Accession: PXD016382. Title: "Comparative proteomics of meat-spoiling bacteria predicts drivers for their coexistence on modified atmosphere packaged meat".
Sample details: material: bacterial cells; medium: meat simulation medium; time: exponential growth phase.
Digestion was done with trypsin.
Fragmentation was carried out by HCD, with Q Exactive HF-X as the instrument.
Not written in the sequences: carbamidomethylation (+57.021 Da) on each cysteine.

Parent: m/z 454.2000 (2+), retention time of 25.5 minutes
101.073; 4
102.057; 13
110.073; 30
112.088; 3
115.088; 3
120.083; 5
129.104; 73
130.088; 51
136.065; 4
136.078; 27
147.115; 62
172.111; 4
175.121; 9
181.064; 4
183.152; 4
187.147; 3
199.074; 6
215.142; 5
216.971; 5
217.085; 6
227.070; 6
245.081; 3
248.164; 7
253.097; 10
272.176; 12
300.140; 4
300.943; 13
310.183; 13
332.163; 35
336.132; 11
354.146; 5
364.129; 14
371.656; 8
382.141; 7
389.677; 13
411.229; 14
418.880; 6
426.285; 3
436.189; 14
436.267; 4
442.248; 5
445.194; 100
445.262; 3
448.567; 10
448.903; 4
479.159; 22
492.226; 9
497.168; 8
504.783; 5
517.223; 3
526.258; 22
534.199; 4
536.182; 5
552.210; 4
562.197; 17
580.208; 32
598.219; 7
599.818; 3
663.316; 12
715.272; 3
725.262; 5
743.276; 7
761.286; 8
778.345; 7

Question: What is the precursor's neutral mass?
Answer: Computed: 906.385 Da. Method: (m/z − 1.00728) × 2.

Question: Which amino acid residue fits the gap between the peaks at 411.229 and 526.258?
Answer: The separation is 115.029, consistent with aspartate (D) at residue mass 115.027.

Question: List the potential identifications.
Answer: EDHDTYK (99%)

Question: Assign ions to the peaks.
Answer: a1 (102.057); immonium H (110.073); y1-H2O (129.104); y1-NH3 (130.088); immonium Y (136.078); y1 (147.115); a2 (217.085); b2-H2O (227.070); b2 (245.081); int. DH (253.097); y2 (310.183); y5²⁺ (332.163); a3 (354.146); b3-H2O (364.129); b3 (382.141); y6²⁺ (389.677); y3 (411.229); p-H2O²⁺ (445.194); b4-H2O (479.159); b4 (497.168); y4 (526.258); b5-H2O (580.208); b5 (598.219); y5 (663.316); b6-H2O (743.276); b6 (761.286); y6 (778.345)

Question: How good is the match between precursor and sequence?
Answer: The calculated m/z is 454.1932, so the error is +14.9 ppm.